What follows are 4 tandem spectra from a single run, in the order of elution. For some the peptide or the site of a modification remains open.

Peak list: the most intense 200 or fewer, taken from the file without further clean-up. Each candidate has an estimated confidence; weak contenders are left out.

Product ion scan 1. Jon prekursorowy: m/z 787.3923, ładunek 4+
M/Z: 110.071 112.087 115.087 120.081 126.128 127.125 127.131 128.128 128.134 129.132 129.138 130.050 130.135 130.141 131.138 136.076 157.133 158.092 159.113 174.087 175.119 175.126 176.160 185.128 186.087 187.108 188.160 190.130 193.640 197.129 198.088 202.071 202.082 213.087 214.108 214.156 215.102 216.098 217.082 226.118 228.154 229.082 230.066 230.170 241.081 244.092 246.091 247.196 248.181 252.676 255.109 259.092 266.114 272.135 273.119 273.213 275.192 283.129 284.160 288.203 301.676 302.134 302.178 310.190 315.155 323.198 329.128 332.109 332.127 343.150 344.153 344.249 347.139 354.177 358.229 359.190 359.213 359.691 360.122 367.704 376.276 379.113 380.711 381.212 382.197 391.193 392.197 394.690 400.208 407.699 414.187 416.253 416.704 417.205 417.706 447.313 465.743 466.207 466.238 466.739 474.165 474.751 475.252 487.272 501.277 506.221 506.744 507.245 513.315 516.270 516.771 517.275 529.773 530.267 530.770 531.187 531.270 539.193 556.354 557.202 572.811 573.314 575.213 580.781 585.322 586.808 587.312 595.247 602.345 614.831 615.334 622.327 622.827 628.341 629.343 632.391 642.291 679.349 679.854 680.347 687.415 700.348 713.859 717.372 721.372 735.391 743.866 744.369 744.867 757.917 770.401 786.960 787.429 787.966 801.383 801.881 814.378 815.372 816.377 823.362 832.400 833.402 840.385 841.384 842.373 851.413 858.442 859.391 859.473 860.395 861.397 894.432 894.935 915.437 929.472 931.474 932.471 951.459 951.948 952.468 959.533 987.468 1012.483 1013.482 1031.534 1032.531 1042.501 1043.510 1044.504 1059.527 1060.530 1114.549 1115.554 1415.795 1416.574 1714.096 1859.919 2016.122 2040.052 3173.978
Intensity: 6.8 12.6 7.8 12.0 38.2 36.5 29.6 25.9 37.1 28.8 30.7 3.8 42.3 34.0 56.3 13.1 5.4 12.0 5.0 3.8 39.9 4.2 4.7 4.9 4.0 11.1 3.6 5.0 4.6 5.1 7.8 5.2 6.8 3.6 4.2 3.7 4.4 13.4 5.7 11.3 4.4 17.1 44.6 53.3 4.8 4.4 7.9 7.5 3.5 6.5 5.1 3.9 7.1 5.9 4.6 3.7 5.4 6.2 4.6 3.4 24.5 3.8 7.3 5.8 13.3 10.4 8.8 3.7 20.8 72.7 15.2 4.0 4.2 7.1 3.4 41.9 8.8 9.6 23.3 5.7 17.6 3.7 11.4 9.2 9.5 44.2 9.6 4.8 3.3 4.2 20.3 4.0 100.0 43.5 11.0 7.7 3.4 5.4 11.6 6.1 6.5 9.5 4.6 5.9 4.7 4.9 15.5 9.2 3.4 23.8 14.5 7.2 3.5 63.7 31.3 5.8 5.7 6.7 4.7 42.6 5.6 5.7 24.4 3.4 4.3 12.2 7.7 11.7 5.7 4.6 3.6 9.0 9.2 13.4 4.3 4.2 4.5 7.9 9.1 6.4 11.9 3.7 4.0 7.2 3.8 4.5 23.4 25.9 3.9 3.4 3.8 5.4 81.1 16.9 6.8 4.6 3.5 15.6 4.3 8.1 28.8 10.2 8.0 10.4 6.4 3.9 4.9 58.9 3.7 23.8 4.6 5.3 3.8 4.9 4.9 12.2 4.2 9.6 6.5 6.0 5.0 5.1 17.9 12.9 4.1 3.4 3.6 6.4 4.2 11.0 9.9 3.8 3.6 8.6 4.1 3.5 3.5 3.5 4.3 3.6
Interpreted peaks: 175.119 = y1 | 391.193 = y3 | 506.221 = y4 | 859.391 = y7 | 743.866 = y13^2+ | 801.383 = y14^2+ | 894.432 = y16^2+ | 1043.510 = y19^2+ | 193.640 = b1^2+ | 602.345 = b3 | 301.676 = b3^2+ | 717.372 = b4 | 359.190 = b4^2+ | 832.400 = b5 | 416.704 = b5^2+ | 931.474 = b6 | 466.238 = b6^2+ | 1059.527 = b7 | 530.267 = b7^2+ | 586.808 = b8^2+ | 622.327 = b9^2+ | 679.349 = b10^2+ | 158.092 = y1-17 | 841.384 = y7-18 | 585.322 = b3-17 | 700.348 = b4-17 | 815.372 = b5-17 | 407.699 = b5-18^2+ | 1042.501 = b7-17 | 713.859 = b11-18^2+ | 1031.534 = a7 | 255.109 = internal ANS-18 | 273.119 = internal ANS | 302.134 = internal SVD | 332.109 = internal TDD | 354.177 = internal PQQ | 112.087 = imm(R-17) | 230.170 = intact tag | 126.128 = reporter ion | 127.125 = reporter ion | 127.131 = reporter ion | 128.128 = reporter ion | 128.134 = reporter ion | 129.132 = reporter ion | 129.138 = reporter ion | 130.135 = reporter ion | 130.141 = reporter ion | 131.138 = reporter ion | 302.178 = b3^2+ isotope | 359.691 = b4^2+ isotope | 392.197 = y3 isotope | 417.205 = b5^2+ isotope | 417.706 = b5^2+ 2nd isotope | 466.739 = b6^2+ isotope | 530.770 = b7^2+ isotope | 531.270 = b7^2+ 2nd isotope | 587.312 = b8^2+ isotope | 622.827 = b9^2+ isotope | 679.854 = b10^2+ isotope | 744.369 = y13^2+ isotope | 744.867 = y13^2+ 2nd isotope | 801.881 = y14^2+ isotope | 816.377 = b5-17 isotope | 833.402 = b5 isotope | 860.395 = y7 isotope | 861.397 = y7 2nd isotope | 894.935 = y16^2+ isotope | 932.471 = b6 isotope | 1032.531 = a7 isotope | 1060.530 = b7 isotope
Peptide candidates:
1. [TMT6plex]-RTDDDVQLANSVDVGSLRDPQQDSER via the M+2 peak [99%]

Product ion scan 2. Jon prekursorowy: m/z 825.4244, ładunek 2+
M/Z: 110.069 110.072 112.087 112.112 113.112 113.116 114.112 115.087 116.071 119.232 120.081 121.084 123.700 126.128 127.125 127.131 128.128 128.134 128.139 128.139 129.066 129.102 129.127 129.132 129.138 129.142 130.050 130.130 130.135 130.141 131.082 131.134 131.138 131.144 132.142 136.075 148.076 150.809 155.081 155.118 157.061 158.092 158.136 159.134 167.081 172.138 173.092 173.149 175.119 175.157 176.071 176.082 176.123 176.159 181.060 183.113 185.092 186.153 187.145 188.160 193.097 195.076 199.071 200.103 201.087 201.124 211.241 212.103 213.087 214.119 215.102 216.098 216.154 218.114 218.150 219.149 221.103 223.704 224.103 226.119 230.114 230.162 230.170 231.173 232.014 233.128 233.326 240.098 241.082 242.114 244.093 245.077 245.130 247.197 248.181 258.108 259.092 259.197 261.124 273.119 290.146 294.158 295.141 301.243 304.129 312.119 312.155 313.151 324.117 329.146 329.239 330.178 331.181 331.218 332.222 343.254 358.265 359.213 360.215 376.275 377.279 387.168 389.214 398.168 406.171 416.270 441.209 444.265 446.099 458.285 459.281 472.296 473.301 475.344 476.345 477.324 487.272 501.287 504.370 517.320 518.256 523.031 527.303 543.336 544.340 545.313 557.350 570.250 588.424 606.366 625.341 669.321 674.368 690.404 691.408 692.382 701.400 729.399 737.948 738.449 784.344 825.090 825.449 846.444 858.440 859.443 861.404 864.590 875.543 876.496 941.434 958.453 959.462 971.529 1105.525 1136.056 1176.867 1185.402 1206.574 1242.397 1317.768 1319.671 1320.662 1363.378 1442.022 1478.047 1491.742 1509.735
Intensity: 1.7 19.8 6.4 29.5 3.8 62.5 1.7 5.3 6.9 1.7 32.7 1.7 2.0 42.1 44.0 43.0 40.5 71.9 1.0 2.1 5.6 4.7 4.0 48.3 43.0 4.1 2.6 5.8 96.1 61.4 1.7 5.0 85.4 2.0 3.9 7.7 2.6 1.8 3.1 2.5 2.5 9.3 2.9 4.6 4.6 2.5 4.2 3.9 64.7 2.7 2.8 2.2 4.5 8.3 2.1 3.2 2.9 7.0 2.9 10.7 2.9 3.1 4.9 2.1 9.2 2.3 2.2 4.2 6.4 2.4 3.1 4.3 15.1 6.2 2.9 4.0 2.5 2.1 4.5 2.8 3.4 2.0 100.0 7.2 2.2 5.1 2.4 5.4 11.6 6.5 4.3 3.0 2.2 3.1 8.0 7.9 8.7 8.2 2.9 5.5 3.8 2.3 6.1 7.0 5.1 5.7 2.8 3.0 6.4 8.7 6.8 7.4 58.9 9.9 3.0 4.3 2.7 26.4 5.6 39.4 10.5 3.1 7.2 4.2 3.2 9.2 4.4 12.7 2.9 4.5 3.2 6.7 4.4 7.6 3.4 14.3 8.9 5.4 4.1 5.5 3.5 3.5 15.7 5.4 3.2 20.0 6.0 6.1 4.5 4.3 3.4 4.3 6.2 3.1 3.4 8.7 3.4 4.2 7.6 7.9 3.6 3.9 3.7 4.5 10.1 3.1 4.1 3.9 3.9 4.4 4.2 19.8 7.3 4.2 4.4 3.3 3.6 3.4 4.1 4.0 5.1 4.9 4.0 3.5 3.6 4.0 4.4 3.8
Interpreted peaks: 175.119 = y1 | 290.146 = y2 | 389.214 = y3 | 518.256 = y4 | 861.404 = y8 | 958.453 = y9 | 1105.525 = y10 | 458.285 = b2 | 545.313 = b3 | 692.382 = b4 | 158.092 = y1-17 | 273.119 = y2-17 | 941.434 = y9-17 | 527.303 = b3-18 | 674.368 = b4-18 | 517.320 = a3 | 216.098 = internal GSA | 224.103 = internal PGS-18 | 242.114 = internal PGS | 313.151 = internal PGSA | 329.146 = internal AQE | 441.209 = internal PGSAQ | 570.250 = internal PGSAQE | 112.087 = imm(R-17) | 120.081 = imm(F) | 230.170 = intact tag | 126.128 = reporter ion | 127.125 = reporter ion | 127.131 = reporter ion | 128.128 = reporter ion | 128.134 = reporter ion | 128.139 = reporter ion | 128.139 = reporter ion | 129.127 = reporter ion | 129.132 = reporter ion | 129.138 = reporter ion | 129.142 = reporter ion | 130.130 = reporter ion | 130.135 = reporter ion | 130.141 = reporter ion | 131.134 = reporter ion | 131.138 = reporter ion | 131.144 = reporter ion | 121.084 = imm(F) isotope | 132.142 = reporter ion isotope | 231.173 = intact tag isotope | 959.462 = y9 isotope
Peptide candidates:
1. [TMT6plex]-DLSFPGSAQEVDR [75%]

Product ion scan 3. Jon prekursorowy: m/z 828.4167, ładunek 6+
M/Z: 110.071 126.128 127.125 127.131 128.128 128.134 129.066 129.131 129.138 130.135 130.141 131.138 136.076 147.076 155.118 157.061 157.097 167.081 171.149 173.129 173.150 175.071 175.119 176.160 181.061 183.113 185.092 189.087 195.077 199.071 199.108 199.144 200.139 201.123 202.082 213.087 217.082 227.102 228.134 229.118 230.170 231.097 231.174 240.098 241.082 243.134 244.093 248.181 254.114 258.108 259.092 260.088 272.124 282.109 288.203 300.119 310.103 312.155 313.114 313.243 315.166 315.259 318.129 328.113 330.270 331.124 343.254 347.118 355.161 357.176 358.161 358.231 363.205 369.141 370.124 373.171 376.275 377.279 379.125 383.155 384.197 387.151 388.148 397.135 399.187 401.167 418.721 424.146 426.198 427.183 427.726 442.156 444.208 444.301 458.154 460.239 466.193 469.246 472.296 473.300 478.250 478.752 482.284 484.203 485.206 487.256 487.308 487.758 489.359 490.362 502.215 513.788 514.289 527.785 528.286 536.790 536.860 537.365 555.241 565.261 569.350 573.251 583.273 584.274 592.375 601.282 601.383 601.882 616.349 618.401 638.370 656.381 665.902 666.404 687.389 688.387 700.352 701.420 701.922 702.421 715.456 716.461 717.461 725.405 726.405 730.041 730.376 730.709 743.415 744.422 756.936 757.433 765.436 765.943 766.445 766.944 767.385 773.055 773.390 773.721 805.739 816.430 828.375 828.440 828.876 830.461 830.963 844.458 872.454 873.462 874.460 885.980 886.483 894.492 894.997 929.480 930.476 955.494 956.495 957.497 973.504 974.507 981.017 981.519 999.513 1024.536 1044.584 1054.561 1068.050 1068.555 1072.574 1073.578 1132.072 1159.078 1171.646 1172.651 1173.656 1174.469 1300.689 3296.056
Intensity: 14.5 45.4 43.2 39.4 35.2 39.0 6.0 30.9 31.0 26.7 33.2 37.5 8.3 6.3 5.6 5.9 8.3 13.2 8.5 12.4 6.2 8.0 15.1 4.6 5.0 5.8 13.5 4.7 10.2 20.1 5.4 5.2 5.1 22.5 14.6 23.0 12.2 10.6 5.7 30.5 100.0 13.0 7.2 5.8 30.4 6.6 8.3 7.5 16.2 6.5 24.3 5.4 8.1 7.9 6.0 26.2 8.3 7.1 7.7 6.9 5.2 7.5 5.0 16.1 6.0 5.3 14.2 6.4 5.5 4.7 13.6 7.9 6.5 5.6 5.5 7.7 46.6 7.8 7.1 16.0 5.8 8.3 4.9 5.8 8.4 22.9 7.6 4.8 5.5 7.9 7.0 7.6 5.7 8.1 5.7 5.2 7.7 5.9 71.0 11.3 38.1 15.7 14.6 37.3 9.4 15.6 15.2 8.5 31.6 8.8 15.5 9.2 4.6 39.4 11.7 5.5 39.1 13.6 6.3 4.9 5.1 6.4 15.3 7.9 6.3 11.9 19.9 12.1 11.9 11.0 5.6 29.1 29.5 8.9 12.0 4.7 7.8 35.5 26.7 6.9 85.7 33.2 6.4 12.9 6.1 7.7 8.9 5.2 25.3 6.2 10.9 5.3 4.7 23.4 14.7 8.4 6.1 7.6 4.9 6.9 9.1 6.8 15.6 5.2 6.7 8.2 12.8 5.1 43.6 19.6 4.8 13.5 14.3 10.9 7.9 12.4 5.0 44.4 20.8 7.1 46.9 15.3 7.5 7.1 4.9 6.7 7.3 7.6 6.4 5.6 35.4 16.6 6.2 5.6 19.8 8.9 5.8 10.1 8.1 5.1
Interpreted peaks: 376.275 = y1 | 489.359 = y2 | 618.401 = y3 | 715.456 = y4 | 358.231 = y4^2+ | 536.860 = y5^2+ | 601.383 = y6^2+ | 665.902 = y7^2+ | 701.420 = y8^2+ | 765.943 = y9^2+ | 830.461 = y10^2+ | 894.492 = y11^2+ | 1132.072 = y16^2+ | 343.254 = b1 | 472.296 = b2 | 569.350 = b3 | 656.381 = b4 | 743.415 = b5 | 872.454 = b6 | 973.504 = b7 | 1072.574 = b8 | 1171.646 = b9 | 1300.689 = b10 | 592.375 = y6-18^2+ | 756.936 = y9-18^2+ | 885.980 = y11-17^2+ | 638.370 = b4-18 | 725.405 = b5-18 | 955.494 = b7-18 | 1054.561 = b8-18 | 315.259 = a1 | 444.301 = a2 | 844.458 = a6 | 1044.584 = a8 | 147.076 = internal SS-28 | 157.061 = internal SS-18 | 157.097 = internal PS-28 | 167.081 = internal PS-18 | 171.149 = internal VV-28 | 173.129 = internal TV-28 | 175.071 = internal SS | 183.113 = internal TV-18 | 185.092 = internal PS | 189.087 = internal SE-28 | 199.071 = internal SE-18 | 199.108 = internal EP-28 | 199.144 = internal VV | 200.139 = internal NL-28 | 201.123 = internal TV | 202.082 = internal SN | 213.087 = internal ET-18 | 217.082 = internal SE | 227.102 = internal EP | 228.134 = internal NL | 229.118 = internal VE | 231.097 = internal ET | 240.098 = internal QE-18 | 241.082 = internal EE-18 | 243.134 = internal LE | 244.093 = internal DQ | 254.114 = internal PSS-18 | 258.108 = internal QE | 259.092 = internal EE | 260.088 = internal SGD | 272.124 = internal PSS | 300.119 = internal SET-18 | 313.114 = internal ESN-18 | 315.166 = internal SNL | 318.129 = internal SET | 331.124 = internal ESN | 347.118 = internal SSGD | 357.176 = internal NLE | 358.161 = internal VEE | 369.141 = internal QEE-18 | 387.151 = internal QEE | 388.148 = internal SGDQ | 401.167 = internal EPSS | 444.208 = internal ESNL | 487.308 = internal EK[TMT6plex] | 502.215 = internal PSSET | 601.282 = internal PSSETV | 616.349 = internal EEK[TMT6plex] | 687.389 = internal AEEK[TMT6plex] | 230.170 = intact tag | 126.128 = reporter ion | 127.125 = reporter ion | 127.131 = reporter ion | 128.128 = reporter ion | 128.134 = reporter ion | 129.131 = reporter ion | 129.138 = reporter ion | 130.135 = reporter ion | 130.141 = reporter ion | 131.138 = reporter ion | 231.174 = intact tag isotope | 377.279 = y1 isotope | 473.300 = b2 isotope | 490.362 = y2 isotope | 537.365 = y5^2+ isotope | 601.882 = y6^2+ isotope | 666.404 = y7^2+ isotope | 688.387 = internal AEEK[TMT6plex] isotope | 701.922 = y8^2+ isotope | 702.421 = y8^2+ 2nd isotope | 716.461 = y4 isotope | 717.461 = y4 2nd isotope | 726.405 = b5-18 isotope | 744.422 = b5 isotope | 757.433 = y9-18^2+ isotope | 766.445 = y9^2+ isotope | 766.944 = y9^2+ 2nd isotope | 830.963 = y10^2+ isotope | 873.462 = b6 isotope | 874.460 = b6 2nd isotope | 886.483 = y11-17^2+ isotope | 894.997 = y11^2+ isotope | 956.495 = b7-18 isotope | 957.497 = b7-18 2nd isotope | 974.507 = b7 isotope | 1073.578 = b8 isotope | 1172.651 = b9 isotope | 1173.656 = b9 2nd isotope
Peptide candidates:
1. [TMT6plex]-LEPSSETVVEESNLEPSSETVVEESSGDQEEAEEK[TMT6plex]PEIK[TMT6plex] via the M+2 peak [90%]

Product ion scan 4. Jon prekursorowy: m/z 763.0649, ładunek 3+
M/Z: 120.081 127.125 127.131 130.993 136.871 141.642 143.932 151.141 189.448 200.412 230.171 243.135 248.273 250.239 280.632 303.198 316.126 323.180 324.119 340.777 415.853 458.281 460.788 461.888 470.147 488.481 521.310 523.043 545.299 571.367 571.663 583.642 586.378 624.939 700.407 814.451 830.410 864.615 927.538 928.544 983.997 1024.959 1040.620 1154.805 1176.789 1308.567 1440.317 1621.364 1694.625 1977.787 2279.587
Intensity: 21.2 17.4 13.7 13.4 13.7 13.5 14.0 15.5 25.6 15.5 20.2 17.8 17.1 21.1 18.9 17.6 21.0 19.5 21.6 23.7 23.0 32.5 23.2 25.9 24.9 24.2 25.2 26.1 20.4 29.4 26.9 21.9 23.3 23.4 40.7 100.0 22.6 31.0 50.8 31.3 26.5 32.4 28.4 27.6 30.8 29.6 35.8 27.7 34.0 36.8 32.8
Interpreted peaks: 458.281 = b2 | 571.367 = b3 | 700.407 = b4 | 814.451 = b5 | 927.538 = b6 | 1040.620 = b7 | 316.126 = internal NNS | 230.171 = intact tag | 127.125 = reporter ion | 127.131 = reporter ion | 928.544 = b6 isotope
Peptide candidates:
1. [TMT6plex]-VELENLLLEVENNSEANGA via the M+1 peak [80%]

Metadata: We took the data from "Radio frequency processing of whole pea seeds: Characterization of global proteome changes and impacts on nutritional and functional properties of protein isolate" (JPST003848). Source species: Lathyrus oleraceus subsp. oleraceus. For digestion, trypsin was used. The fragmentation method was HCD, and the measurements were made on Q Exactive.